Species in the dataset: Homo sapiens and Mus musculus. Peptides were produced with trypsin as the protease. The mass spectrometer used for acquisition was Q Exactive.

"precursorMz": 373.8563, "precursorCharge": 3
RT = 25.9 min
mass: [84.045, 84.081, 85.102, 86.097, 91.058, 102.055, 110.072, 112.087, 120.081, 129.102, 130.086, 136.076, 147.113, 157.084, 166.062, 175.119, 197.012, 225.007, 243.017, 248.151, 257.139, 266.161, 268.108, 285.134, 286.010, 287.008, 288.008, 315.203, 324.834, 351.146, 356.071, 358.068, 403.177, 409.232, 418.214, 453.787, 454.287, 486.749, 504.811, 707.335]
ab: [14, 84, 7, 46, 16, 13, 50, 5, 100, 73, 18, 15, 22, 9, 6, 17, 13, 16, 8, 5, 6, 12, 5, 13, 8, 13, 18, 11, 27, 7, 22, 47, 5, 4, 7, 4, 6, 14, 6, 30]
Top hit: FHKPGENYK
Match probability: 0.99
Calculated mass: 1118.5509 Da | Mass error: -3.4 ppm | Cleavages seen: 4 of 8 | Precursor neutral mass: 1118.547 Da | Residues the ladder does not order: P4-Y8
Matched peaks: Imm-E-H2O = 84.045, Imm-K-NH3 = 84.081, Imm-E = 102.055, Imm-H = 110.072, Imm-F = 120.081, y1-H2O = 129.102, y1-NH3 = 130.086, Imm-Y = 136.076, y1 = 147.113, a2 = 257.139, b2 = 285.134, y8+++ = 324.834, y7++ = 418.214, y8++ = 486.749, y6 = 707.335